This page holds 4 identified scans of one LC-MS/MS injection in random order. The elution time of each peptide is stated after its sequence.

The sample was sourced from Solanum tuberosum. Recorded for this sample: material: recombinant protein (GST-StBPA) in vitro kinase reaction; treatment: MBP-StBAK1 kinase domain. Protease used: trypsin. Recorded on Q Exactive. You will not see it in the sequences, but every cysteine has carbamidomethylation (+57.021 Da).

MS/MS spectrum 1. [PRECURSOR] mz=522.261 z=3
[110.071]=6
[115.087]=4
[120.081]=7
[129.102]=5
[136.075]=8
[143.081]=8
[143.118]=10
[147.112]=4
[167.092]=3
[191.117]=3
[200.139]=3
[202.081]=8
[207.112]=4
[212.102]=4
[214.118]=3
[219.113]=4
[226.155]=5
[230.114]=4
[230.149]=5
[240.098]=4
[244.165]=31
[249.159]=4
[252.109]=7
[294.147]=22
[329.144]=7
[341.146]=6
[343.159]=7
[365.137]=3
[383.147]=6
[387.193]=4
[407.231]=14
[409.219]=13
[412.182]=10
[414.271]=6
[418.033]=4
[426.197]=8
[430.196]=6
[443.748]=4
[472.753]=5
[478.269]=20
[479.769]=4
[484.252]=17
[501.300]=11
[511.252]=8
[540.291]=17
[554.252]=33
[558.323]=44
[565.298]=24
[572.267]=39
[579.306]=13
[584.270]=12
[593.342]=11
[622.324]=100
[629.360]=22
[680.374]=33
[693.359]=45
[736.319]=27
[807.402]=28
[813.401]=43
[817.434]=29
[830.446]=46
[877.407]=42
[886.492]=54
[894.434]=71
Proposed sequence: AAAEQTVSNAGSAIM[Oxidation]K (prob. 0.99)
Fragment ions: 147.11 is y1 | 294.15 is y2 | 407.23 is y3 | 478.27 is y4 | 565.30 is y5 | 622.32 is y6 | 693.36 is y7 | 807.40 is y8 | 894.43 is y9 | 143.08 is b2 | 214.12 is b3 | 343.16 is b4 | 572.27 is b6 | 129.10 is y1-H2O | 230.15 is y2-CH4SO | 414.27 is y4-CH4SO | 501.30 is y5-CH4SO | 558.32 is y6-CH4SO | 629.36 is y7-CH4SO | 877.41 is y9-NH3 | 554.25 is b6-H2O | 115.09 is a2 | 202.08 is internal SN | 212.10 is internal QT-H2O | 230.11 is internal QT | 329.14 is internal AEQ | 430.20 is internal AEQT
Eluted at 28.6 min

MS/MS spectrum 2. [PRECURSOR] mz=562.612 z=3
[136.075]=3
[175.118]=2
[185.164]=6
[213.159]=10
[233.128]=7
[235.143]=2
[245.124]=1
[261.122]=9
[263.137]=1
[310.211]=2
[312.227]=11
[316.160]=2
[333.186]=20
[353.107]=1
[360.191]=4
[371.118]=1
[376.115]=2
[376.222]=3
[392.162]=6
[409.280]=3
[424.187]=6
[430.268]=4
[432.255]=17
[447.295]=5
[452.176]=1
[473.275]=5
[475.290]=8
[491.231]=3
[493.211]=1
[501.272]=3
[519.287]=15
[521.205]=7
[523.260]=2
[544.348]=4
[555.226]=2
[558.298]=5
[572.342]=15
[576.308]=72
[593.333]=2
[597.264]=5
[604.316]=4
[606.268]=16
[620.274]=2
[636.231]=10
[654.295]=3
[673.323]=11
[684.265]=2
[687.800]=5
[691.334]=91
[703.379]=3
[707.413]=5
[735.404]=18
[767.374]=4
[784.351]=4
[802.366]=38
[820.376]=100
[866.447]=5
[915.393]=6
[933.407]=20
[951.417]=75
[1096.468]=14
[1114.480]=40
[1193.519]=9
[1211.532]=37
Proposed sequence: VLVYPYMEN[Deamidated]GSVASR (prob. 0.99)
Fragment ions: 175.12 is y1 | 333.19 is y3 | 432.26 is y4 | 519.29 is y5 | 576.31 is y6 | 691.33 is y7 | 820.38 is y8 | 951.42 is y9 | 1114.48 is y10 | 1211.53 is y11 | 606.27 is y11^2 | 687.80 is y12^2 | 213.16 is b2 | 312.23 is b3 | 475.29 is b4 | 572.34 is b5 | 735.40 is b6 | 866.45 is b7 | 245.12 is y2-NH3 | 316.16 is y3-NH3 | 501.27 is y5-H2O | 558.30 is y6-H2O | 673.32 is y7-H2O | 802.37 is y8-H2O | 933.41 is y9-H2O | 1096.47 is y10-H2O | 1193.52 is y11-H2O | 597.26 is y11-H2O^2 | 185.16 is a2 | 447.30 is a4 | 544.35 is a5 | 707.41 is a6 | 233.13 is internal YP-CO | 235.14 is internal VY-CO | 261.12 is internal YP | 263.14 is internal VY | 360.19 is internal VYP | 376.12 is internal MEN[Deamidated] | 376.22 is internal LVY | 392.16 is internal PYM | 424.19 is internal YPY | 473.28 is internal LVYP | 521.21 is internal PYME | 555.23 is internal YPYM | 636.23 is internal PYMEN[Deamidated] | 136.08 is imm. Y
Eluted at 50.6 min

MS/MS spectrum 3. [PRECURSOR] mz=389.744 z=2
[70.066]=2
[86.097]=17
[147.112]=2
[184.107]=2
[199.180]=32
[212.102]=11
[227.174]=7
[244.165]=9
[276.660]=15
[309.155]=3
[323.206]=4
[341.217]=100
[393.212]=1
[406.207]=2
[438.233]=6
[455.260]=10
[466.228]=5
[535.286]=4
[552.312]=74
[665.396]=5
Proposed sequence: LLPNPPK (prob. 0.99)
Fragment ions: 147.11 is y1 | 244.17 is y2 | 341.22 is y3 | 455.26 is y4 | 552.31 is y5 | 276.66 is y5^2 | 665.40 is y6 | 227.17 is b2 | 323.21 is y3-H2O | 438.23 is y4-NH3 | 535.29 is y5-NH3 | 199.18 is a2 | 184.11 is internal PN-CO | 212.10 is internal PN | 309.16 is internal PNP | 406.21 is internal PNPP | 70.07 is imm. P | 86.10 is imm. L/I
Eluted at 27.6 min

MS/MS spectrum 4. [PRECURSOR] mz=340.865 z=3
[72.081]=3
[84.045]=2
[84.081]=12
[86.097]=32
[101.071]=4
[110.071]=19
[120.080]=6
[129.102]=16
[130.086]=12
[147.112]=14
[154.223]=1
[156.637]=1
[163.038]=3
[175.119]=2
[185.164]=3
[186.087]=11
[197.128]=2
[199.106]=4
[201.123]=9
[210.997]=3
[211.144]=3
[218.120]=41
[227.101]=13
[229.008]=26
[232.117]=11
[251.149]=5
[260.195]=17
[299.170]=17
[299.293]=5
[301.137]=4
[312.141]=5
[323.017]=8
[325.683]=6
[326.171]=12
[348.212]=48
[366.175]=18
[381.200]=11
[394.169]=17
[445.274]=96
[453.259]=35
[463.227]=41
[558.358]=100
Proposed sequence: PEVHLGQLK (prob. 0.99)
Fragment ions: 147.11 is y1 | 260.20 is y2 | 445.27 is y4 | 558.36 is y5 | 348.21 is y6^2 | 227.10 is b2 | 326.17 is b3 | 463.23 is b4 | 232.12 is b4^2 | 381.20 is b7^2 | 129.10 is y1-H2O | 130.09 is y1-NH3 | 453.26 is y8-H2O^2 | 199.11 is a2 | 186.09 is internal GQ | 251.15 is internal HL | 299.17 is internal LGQ | 366.18 is internal EVH | 72.08 is imm. V | 84.05 is imm. E-H2O | 84.08 is imm. K-NH3 | 86.10 is imm. L/I | 101.07 is imm. Q | 110.07 is imm. H
Eluted at 40.0 min